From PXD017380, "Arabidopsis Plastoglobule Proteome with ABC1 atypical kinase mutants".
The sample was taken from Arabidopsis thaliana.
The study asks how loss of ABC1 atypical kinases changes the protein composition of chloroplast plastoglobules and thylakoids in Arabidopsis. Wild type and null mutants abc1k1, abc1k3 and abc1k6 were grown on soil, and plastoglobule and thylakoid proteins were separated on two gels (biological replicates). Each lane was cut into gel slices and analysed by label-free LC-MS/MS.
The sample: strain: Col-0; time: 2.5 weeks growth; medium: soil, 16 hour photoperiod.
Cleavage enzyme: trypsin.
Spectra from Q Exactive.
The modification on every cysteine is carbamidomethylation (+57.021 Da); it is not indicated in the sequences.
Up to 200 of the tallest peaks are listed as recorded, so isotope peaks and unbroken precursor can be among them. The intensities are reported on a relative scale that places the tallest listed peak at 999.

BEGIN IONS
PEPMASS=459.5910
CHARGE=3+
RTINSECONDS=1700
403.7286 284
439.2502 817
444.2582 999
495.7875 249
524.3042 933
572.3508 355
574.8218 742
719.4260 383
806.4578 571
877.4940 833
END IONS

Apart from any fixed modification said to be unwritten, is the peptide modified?
No, none.

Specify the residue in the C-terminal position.
R = arginine.

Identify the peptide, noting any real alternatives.
1) EVTGIASFKPATR | very strong, 99%

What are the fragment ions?
y7(2+)	403.7286
y8(2+)	439.2502
y4	444.2582
y9(2+)	495.7875
y10(2+)	524.3042
y5	572.3508
y11(2+)	574.8218
y6	719.4260
y7	806.4578
y8	877.4940